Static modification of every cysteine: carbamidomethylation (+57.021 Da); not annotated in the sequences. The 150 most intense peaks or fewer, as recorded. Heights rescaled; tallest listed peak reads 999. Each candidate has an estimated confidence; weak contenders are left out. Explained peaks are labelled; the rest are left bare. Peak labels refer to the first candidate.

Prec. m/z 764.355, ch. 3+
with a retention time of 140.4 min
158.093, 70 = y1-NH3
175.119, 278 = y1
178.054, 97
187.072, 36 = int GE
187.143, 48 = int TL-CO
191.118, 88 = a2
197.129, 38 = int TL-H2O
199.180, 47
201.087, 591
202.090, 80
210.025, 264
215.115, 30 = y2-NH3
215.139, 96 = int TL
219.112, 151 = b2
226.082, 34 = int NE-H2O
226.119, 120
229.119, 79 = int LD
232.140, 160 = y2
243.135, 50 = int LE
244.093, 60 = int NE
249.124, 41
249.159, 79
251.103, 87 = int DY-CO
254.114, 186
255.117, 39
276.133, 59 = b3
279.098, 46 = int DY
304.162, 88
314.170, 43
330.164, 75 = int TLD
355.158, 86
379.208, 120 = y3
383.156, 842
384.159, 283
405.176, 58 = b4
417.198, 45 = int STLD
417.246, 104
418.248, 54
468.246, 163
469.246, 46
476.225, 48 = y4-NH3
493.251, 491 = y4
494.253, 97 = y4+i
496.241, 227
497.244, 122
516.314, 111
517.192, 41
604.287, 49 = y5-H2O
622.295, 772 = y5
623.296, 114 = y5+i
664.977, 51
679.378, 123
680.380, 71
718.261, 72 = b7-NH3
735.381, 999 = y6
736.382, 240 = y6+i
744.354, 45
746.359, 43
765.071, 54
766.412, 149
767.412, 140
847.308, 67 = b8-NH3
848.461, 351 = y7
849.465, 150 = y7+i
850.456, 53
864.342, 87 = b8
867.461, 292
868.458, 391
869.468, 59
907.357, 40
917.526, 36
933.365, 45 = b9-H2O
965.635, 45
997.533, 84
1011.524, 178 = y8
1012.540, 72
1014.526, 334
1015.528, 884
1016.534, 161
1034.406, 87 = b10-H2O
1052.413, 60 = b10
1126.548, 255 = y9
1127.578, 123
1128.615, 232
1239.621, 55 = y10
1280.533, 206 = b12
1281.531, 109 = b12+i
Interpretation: FAGESNEESTLDYLLENFGR (almost certain)
Modified residues: none
Molecular formula: C100H147N25O37
Calculated mass: 2290.0390 Da
Intensity explained: 46%
Backbone bonds with an ion: 14 of 19
Order taken from the database: F1-A2, S5-E8, S9-T10
Probable co-eluting peptide: QAAEIFTSYVLER/2 at m/z 763.90, with 304.162 (y2), 417.246 (y3), 516.314 (y4), 679.378 (y5), 766.412 (y6), 867.461 (y7), 1014.526 (y8)

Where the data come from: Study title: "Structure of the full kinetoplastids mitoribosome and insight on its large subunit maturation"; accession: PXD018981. Species listed for the study: Leishmania tarentolae and Trypanosoma cruzi cruzi. Digestion was done with trypsin. Instrument = Q Exactive; fragmentation = HCD.